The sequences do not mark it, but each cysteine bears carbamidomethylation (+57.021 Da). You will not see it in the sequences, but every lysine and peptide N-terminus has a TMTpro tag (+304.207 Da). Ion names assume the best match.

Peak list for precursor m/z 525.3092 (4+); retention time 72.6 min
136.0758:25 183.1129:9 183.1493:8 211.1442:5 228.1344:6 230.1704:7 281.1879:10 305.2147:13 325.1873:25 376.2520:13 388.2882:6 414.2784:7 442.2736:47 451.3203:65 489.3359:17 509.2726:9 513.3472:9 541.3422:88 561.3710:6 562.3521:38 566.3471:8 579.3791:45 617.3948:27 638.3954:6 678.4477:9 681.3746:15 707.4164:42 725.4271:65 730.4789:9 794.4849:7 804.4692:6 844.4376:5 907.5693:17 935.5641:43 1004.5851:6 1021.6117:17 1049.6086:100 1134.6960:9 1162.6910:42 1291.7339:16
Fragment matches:
int. PL-CO 183.15
int. PL 211.14
int. LN 228.13
intact tag 305.21
int. PLN 325.19
a1 414.28
b1 442.27
y1 451.32
int. PSPLN 509.27
a2 513.35
b2 541.34
y2-H2O 561.37
y2-NH3 562.35
y2 579.38
b3 638.40
y3 678.45
b4-H2O 707.42
b4 725.43
b5-H2O 804.47
a6 907.57
b6 935.56
a7 1021.61
b7 1049.61
a8 1134.70
b8 1162.69
b9 1291.73
Suggested sequence: HVPSPLNLEEVQK - very high
PTMs: only the fixed ones
Monoisotopic mass: 2097.2079 Da
Explained intensity: 82%
Bond coverage: 11 of 12
Precursor neutral mass: 2097.208 Da
Order not fixed by the main ion series: P5-L6

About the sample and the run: The material is from Rattus norvegicus. Recorded for this sample: material: hippocampus; time: young adult (8 weeks old at start); tmt mix: ethanol gavage and water gavage rats; fraction: 4. Protease: trypsin. Instrument used: Q Exactive HF.